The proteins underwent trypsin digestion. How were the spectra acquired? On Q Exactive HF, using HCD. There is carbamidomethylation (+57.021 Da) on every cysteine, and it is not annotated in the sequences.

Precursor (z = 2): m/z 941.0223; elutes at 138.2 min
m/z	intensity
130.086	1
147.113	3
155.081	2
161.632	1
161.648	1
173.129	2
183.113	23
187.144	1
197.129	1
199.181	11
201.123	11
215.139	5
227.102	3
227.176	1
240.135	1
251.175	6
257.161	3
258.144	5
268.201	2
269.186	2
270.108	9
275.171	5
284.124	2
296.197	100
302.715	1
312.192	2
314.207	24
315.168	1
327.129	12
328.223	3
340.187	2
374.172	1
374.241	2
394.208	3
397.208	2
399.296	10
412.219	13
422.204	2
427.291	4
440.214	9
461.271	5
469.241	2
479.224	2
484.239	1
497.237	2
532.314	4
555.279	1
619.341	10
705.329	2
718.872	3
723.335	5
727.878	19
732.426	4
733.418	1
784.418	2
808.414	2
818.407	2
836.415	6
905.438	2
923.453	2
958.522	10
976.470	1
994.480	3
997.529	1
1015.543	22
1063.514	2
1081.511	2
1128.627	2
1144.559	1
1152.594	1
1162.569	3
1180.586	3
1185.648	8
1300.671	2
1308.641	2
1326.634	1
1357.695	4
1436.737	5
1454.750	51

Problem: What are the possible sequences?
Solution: VTLIPGDGIGPEISASVQK
How sure: near certain, 99%

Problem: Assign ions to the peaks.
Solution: y1-NH3 (130.086), y1 (147.113), int PG (155.081), a2 (173.129), b2-H2O (183.113), int TL-CO (187.144), int TL-H2O (197.129), int LI-CO (199.181), b2 (201.123), int TL (215.139), int PE (227.102), int LI (227.176), y2-H2O (257.161), y2-NH3 (258.144), int PGD (270.108), y2 (275.171), int GPE (284.124), b3-H2O (296.197), b3 (314.207), int SVQ (315.168), int PGDG (327.129), int TLI (328.223), int PEI (340.187), y3 (374.241), int IGPE (397.208), a4 (399.296), b4 (427.291), int PGDGI (440.214), y4 (461.271), int PGDGIG (497.237), y5 (532.314), y6 (619.341), y15-H2O²⁺ (718.872), y15²⁺ (727.878), y7 (732.426), y16²⁺ (784.418), y9 (958.522), y10-H2O (997.529), y10 (1015.543), y11 (1128.627), y12 (1185.648), y13 (1300.671), y14 (1357.695), y15-H2O (1436.737), y15 (1454.750)

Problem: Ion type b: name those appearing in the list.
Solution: b2, b3 and b4.